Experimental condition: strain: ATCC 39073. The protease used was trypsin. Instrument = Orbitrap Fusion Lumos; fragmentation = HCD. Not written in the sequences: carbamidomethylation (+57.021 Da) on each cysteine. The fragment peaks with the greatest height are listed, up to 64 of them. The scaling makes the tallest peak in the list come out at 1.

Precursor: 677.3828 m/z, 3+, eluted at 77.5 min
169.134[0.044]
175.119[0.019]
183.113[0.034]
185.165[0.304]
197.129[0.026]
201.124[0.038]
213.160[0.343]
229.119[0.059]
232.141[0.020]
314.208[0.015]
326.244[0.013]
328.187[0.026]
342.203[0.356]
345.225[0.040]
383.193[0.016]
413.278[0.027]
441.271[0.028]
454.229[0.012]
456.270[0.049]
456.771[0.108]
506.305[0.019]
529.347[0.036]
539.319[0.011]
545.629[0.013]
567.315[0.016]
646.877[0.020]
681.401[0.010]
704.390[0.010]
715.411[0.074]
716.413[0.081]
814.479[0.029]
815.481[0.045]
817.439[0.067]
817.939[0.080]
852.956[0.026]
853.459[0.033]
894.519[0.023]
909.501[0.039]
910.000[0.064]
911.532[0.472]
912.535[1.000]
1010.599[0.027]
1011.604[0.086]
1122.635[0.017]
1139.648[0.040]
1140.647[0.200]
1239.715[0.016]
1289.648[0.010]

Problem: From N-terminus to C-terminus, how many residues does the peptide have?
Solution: 19 residues in total.

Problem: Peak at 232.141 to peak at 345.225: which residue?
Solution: The observed gap, 113.084, agrees with the residue mass of leucine or isoleucine (L/I), 113.084.

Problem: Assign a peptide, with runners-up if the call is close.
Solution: LVLAPEDNLPRPVGVDLGR
Match probability: 0.99

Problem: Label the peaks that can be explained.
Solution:
y1 175.119
a2 185.165
b2 213.160
y2 232.141
b3 326.244
internal VDL 328.187
y3 345.225
y12 2+ 646.877
y13 2+ 704.390
y7 715.411
y15 2+ 817.439
y15 2+ isotope 817.939
y16 2+ 852.956
y16 2+ isotope 853.459
y17 2+ 909.501
y17 2+ isotope 910.000
Apparently also in the isolation window: IVEVPVGEALIGR, 2+, precursor 676.40. Ions: b3 342.203, b4 441.271, y5 529.347, y8 814.479, y9 911.532, y10 1010.599, y11 1139.648